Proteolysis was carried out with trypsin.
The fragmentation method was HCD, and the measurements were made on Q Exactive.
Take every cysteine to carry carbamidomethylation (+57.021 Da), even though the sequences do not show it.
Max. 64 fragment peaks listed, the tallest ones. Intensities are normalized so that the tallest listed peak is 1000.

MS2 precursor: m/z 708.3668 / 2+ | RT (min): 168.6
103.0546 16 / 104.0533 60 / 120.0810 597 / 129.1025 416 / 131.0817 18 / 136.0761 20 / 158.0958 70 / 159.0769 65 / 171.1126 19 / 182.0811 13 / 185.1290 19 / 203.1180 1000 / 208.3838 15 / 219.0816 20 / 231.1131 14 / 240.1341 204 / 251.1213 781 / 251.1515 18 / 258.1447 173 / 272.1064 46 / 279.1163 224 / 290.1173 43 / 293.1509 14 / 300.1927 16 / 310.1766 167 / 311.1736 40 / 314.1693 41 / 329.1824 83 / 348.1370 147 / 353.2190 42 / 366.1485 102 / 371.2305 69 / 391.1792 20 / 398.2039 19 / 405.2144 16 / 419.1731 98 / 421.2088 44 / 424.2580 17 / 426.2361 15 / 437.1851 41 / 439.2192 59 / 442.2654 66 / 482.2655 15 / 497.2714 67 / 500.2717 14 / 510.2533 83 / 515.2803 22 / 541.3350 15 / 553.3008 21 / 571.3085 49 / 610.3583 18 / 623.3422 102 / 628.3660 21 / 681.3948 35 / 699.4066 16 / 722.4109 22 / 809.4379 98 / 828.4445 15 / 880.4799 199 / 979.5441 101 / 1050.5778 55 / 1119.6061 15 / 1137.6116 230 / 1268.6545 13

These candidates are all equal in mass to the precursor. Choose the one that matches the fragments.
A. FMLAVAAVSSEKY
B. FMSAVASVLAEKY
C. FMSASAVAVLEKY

Choice B (FMSAVASVLAEKY). Matching the b and y ions to the spectrum gives 6 for A, 15 for B and 11 for C.

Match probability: 99%
Peak identities: {"a(2)": 251.1213, "imm F": 120.0810, "y(11)": 1137.6116, "b(2)": 279.1163, "int. EK-H2O": 240.1341, "y(8)": 880.4799, "int. EK": 258.1447, "y(2)": 310.1766, "b(3)-H2O": 348.1370, "b(3)": 366.1485, "y(5)": 623.3422, "y(9)": 979.5441, "y(7)": 809.4379, "b(4)-H2O": 419.1731, "int. AEK": 329.1824, "y(4)": 510.2533, "int. ASVL": 371.2305, "int. LAEK": 442.2654, "int. SA": 159.0769, "imm M": 104.0533, "y(3)": 439.2192, "y(10)": 1050.5778, "int. MSA-H2O": 272.1064, "y(3)-H2O": 421.2088, "int. MSA": 290.1173, "b(4)": 437.1851, "int. LAE": 314.1693, "int. AEK-H2O": 311.1736, "y(6)": 722.4109, "int. MS": 219.0816, "imm Y": 136.0761, "int. LA": 185.1290, "int. AV": 171.1126, "int. SA-CO": 131.0817, "int. SVL": 300.1927, "y(11)-H2O": 1119.6061, "y(2)-NH3": 293.1509, "y(1)": 182.0811, "y(12)": 1268.6545}